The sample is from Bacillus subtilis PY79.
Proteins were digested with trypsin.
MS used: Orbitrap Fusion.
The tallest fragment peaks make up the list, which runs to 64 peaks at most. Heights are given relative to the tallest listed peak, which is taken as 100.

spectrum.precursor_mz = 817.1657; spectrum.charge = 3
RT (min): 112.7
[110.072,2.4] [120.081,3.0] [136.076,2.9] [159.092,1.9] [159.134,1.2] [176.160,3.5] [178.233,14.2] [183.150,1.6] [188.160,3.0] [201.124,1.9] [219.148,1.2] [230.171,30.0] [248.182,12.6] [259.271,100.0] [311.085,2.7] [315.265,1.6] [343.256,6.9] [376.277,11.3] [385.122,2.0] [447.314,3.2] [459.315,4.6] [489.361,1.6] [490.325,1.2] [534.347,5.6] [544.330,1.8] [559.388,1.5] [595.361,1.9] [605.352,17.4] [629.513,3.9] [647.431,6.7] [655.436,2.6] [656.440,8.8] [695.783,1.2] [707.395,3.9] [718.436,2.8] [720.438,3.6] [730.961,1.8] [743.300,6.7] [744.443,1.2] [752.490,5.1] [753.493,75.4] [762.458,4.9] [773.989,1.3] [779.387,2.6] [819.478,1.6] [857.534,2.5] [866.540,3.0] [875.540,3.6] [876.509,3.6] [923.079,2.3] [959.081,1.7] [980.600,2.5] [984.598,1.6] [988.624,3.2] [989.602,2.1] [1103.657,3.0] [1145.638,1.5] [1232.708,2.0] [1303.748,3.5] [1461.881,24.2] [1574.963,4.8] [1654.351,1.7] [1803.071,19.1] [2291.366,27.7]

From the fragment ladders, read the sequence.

The neutral mass is 2448.475 Da for the 3+ precursor at m/z 817.1657.

Series: y; read from: C-terminus; start: water plus a proton (19.018):
y1 376.277: +357.259 = K(+229.16)
y2 447.314: +71.037 = A
y3 534.347: +87.033 = S
y4 647.431: +113.084 = L/I
y5 762.458: +115.027 = D
y6 875.540: +113.082 = L/I
y7 988.624: +113.084 = L/I
y8 1103.657: +115.033 = D
From: last y ion; to: whole peptide (MH+); difference: 1345.83 = a gap that this step does not resolve

b ladder (N-terminus first), start = proton (1.007):
b1 343.256: +342.249 = L/I with the terminal +229.16
b2 490.325: +147.069 = F
b3 605.352: +115.027 = D
b4 718.436: +113.084 = L/I
b5 819.478: +101.042 = T
b6 876.509: +57.031 = G
b 1461.881: +585.372 = a gap that this step does not resolve
b 1574.963: +113.082 = L/I
b 1803.071: +228.108 = perhaps D + L/I, or E + V, or M + P (order unknown)

b 876.509 plus y 1103.657 differs from the neutral mass plus two protons by 470.32 = perhaps K(+229.16) + L/I (order unknown)

These singly charged ions give only part of the sequence: [TMT6plex]-LFDLTG<gap 470.32>DLLDLSAK[TMT6plex]. Mass does not tell L from I, so L stands for either.

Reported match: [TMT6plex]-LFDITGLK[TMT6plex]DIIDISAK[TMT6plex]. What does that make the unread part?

470.32: LK[TMT6plex], 470.342 by calculation
The peptide's calculated mass is 2448.481 Da.

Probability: 99%
Peak annotations: 120.081: immonium F, 230.171: tag ion, 343.256: b1, 376.277: y1, 447.314: y2, 490.325: b2, 534.347: y3, 605.352: b3, 647.431: y4, 718.436: b4, 730.961: y9^2, 744.443: y5-H2O, 762.458: y5, 819.478: b5, 857.534: y6-H2O, 866.540: y12^2, 875.540: y6, 876.509: b6, 923.079: y13^2, 980.600: y14^2, 988.624: y7, 1103.657: y8, 1461.881: b9, 1574.963: b10, 1803.071: b12